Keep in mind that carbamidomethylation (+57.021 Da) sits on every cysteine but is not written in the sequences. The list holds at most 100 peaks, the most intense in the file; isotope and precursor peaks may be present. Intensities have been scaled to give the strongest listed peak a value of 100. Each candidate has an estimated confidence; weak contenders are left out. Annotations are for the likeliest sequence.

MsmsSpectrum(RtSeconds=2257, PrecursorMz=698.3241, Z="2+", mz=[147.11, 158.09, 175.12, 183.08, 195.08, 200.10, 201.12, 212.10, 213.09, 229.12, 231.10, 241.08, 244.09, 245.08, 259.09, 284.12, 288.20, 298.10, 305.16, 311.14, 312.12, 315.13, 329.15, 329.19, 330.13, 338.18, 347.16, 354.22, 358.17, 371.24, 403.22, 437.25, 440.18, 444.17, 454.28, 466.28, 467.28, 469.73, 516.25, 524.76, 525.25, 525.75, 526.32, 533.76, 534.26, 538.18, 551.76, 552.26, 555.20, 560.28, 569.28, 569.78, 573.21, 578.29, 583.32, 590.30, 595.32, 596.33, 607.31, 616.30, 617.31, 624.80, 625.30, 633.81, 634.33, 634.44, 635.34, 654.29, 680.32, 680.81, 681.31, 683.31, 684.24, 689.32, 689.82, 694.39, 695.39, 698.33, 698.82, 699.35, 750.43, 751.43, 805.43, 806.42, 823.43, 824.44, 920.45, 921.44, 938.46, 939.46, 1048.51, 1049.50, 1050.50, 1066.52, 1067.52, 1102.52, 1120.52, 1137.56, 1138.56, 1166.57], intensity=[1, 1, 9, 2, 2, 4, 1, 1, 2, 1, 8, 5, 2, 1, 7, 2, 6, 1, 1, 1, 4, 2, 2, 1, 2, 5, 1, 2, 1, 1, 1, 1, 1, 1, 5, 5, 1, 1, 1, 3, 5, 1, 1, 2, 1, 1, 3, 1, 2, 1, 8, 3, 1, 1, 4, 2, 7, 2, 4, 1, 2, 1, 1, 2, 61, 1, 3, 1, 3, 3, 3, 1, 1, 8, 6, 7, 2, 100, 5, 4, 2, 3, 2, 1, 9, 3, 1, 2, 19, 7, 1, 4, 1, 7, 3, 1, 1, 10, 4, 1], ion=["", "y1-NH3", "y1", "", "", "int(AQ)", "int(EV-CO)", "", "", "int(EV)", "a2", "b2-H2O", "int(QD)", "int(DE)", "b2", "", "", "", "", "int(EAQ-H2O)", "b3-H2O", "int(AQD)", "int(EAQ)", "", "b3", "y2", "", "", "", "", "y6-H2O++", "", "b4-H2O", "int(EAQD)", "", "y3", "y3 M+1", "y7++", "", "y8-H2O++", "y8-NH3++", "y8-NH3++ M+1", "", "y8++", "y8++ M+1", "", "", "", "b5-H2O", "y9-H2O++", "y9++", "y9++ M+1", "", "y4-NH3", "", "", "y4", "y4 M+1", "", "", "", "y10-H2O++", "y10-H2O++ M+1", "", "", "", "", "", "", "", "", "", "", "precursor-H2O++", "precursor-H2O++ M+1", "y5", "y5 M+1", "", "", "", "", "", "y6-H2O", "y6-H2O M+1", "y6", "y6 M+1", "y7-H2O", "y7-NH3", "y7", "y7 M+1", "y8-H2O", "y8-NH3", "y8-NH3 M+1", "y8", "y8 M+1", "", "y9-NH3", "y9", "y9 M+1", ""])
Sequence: EEAQDEVEKYR [99%]
Mods: none
Error: +1.6 ppm
Share of listed intensity explained: 45%
Bond coverage: 9 of 10
Source protein: V-type proton ATPase subunit G (692985, Q2F5J4)
Protein positions: 38-48
Organism: Bombyx mori

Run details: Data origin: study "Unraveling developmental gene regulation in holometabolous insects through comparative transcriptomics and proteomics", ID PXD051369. The sample was sourced from Bombyx mori. Sample details: material: whole animal; time: pupa, day 3 post-pupation; stage: pupa. Cleavage enzyme: trypsin. Precursors were fragmented using HCD; instrument: Orbitrap Exploris 480.